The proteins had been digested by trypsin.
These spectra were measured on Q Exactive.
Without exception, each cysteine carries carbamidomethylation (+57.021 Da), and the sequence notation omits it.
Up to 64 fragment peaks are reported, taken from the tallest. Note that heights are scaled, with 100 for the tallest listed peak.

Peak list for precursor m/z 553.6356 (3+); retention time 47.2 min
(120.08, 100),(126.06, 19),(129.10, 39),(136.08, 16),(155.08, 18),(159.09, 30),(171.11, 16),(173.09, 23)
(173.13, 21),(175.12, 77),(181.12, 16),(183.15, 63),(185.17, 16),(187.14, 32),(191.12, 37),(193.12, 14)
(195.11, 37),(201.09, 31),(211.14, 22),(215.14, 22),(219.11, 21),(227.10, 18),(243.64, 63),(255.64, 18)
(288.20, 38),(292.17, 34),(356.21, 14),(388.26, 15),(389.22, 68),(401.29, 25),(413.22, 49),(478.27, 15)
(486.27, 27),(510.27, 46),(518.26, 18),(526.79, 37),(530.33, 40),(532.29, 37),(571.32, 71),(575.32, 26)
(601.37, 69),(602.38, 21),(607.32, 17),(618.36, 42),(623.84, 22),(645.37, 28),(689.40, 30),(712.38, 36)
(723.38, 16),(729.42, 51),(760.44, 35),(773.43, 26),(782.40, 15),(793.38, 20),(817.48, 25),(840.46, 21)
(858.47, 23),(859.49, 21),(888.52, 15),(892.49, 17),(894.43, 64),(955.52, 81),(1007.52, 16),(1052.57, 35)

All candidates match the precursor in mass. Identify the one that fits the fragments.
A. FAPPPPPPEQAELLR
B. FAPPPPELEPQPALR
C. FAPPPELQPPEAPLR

A, FAPPPPPPEQAELLR. The b and y ions that match come to 17 for A, 10 for B and 7 for C.

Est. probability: 99%
Matched peaks:
- 175.12: y1
- 288.20: y2
- 401.29: y3
- 530.33: y4
- 601.37: y5
- 729.42: y6
- 858.47: y7
- 955.52: y8
- 478.27: y8(2+)
- 1052.57: y9
- 526.79: y9(2+)
- 575.32: y10(2+)
- 623.84: y11(2+)
- 219.11: b2
- 413.22: b4
- 510.27: b5
- 607.32: b6
- 356.21: y6-H2O(2+)
- 840.46: y7-H2O
- 712.38: y13-NH3(2+)
- 191.12: a2
- 173.09: int(AE-CO)
- 195.11: int(PP)
- 201.09: int(AE)
- 227.10: int(PE)
- 292.17: int(PPP)
- 389.22: int(PPPP)
- 486.27: int(PPPPP)
- 518.26: int(PPPPE)
- 120.08: Imm-F